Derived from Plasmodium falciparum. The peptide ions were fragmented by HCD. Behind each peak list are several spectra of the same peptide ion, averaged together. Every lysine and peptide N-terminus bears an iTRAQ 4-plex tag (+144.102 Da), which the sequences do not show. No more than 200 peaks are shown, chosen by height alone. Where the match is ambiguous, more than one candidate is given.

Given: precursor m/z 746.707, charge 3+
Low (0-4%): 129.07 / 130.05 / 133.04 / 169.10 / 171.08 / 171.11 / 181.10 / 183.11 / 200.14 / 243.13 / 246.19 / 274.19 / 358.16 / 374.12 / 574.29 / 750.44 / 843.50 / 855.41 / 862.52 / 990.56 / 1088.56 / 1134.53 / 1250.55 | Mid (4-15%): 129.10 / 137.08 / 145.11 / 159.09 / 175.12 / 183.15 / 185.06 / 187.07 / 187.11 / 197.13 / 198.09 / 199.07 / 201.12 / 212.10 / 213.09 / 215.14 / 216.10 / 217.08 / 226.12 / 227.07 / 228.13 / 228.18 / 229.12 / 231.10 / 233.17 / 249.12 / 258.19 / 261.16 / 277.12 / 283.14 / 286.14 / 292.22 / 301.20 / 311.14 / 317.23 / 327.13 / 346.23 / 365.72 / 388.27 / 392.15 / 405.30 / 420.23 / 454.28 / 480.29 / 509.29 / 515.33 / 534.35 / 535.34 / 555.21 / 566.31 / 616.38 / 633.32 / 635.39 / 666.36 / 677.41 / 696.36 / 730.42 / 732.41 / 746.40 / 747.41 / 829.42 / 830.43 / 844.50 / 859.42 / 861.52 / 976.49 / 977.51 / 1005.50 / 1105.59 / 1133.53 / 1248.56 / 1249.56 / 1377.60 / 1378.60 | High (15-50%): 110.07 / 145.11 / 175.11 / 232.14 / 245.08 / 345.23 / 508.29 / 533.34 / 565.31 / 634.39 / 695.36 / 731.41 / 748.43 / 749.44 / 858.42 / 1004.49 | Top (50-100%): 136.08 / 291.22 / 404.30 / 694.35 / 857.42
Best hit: SIYGEYFEDEINTELK (prob. 99%)
Calculated mass: 2237.0983 Da
Order taken from the database: none
Peak labels: 291.22 = y1, 404.30 = y2, 533.34 = y3, 634.39 = y4, 748.43 = y5, 861.52 = y6, 990.56 = y7, 1105.59 = y8, 232.14 = b1, 345.23 = b2, 508.29 = b3, 565.31 = b4, 694.35 = b5, 857.42 = b6, 1004.49 = b7, 1133.53 = b8, 1248.56 = b9, 1377.60 = b10, 274.19 = y1-NH3, 515.33 = y3-H2O, 616.38 = y4-H2O, 730.42 = y5-H2O, 731.41 = y5-NH3, 365.72 = y5-H2O²⁺, 843.50 = y6-H2O, 844.50 = y6-NH3, 1088.56 = y8-NH3, 317.23 = a2, 480.29 = a3, 666.36 = a5, 829.42 = a6, 976.49 = a7, 187.07 = internal-GE, 198.09 = internal-NT-H2O, 200.14 = internal-IN-CO, 213.09 = internal-TE-H2O, 215.14 = internal-EI-CO, 216.10 = internal-NT, 217.08 = internal-ED-CO, 227.07 = internal-ED-H2O, 228.13 = internal-IN, 231.10 = internal-TE, 243.13 = internal-EI, 245.08 = internal-ED, 249.12 = internal-FE-CO, 277.12 = internal-FE, 283.14 = internal-YF-CO, 311.14 = internal-YF, 358.16 = internal-DEI, 374.12 = internal-EDE, 392.15 = internal-FED, 555.21 = internal-YFED, 136.08 = imm. Y, 145.11 = tag ion, 137.08 = imm. Y+i, 292.22 = y1+i, 346.23 = b2+i, 405.30 = y2+i, 509.29 = b3+i, 534.35 = y3+i, 566.31 = b4+i, 635.39 = y4+i, 695.36 = b5+i, 696.36 = b5+2i, 732.41 = y5-NH3+i, 749.44 = y5+i, 750.44 = y5+2i, 830.43 = a6+i, 858.42 = b6+i, 859.42 = b6+2i, 862.52 = y6+i, 977.51 = a7+i, 1005.50 = b7+i, 1134.53 = b8+i, 1249.56 = b9+i, 1250.55 = b9+2i, 1378.60 = b10+i